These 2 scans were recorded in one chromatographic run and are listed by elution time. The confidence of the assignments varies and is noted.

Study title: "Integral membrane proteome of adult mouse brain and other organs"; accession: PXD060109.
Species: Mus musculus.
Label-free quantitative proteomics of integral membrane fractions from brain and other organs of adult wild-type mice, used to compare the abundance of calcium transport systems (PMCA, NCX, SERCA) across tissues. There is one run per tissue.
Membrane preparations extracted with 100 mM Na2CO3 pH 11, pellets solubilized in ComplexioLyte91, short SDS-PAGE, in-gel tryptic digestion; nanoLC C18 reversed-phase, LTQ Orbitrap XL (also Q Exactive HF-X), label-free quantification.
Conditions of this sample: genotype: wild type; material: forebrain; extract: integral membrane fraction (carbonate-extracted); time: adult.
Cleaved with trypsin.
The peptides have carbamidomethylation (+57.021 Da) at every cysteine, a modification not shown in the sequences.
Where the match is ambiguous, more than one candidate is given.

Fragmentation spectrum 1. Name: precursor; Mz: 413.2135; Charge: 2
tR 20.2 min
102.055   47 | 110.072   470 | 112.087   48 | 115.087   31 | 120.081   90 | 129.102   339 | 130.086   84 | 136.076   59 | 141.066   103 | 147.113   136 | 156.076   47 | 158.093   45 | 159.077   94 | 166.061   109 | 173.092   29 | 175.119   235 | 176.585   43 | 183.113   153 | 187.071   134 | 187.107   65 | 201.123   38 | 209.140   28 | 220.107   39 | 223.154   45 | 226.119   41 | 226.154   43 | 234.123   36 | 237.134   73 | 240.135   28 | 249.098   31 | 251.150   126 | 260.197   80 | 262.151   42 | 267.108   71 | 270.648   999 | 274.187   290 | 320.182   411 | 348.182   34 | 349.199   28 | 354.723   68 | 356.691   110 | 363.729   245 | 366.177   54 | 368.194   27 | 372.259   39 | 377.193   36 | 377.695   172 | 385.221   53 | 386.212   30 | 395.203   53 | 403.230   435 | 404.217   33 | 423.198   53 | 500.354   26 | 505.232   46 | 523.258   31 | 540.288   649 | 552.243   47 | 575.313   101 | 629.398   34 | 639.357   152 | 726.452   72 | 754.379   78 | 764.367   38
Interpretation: unknown

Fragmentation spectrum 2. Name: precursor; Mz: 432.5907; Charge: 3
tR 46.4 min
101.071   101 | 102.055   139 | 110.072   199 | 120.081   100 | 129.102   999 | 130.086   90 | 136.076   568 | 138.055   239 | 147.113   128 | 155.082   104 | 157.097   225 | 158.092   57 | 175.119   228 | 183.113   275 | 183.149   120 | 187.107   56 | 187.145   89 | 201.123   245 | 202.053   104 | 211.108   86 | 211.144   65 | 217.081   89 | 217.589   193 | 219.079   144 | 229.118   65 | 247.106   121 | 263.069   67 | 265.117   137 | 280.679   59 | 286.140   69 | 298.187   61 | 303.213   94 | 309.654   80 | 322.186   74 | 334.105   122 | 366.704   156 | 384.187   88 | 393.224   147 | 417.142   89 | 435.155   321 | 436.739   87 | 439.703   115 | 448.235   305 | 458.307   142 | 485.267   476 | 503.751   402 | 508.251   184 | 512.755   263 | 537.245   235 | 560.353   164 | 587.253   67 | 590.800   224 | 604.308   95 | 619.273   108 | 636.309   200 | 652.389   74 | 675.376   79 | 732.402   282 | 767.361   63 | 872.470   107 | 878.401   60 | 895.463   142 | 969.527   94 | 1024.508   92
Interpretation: no confident match
Several fragments fit a peptide of similar m/z: AM[+15.9949]DTLGVEYGDKERK (4+), giving y1 147.113, b2 219.079, y2 303.213, b3 334.105, b4 435.155, y4 560.353, y5 675.376, y6 732.402, y7 895.463, y8 1024.508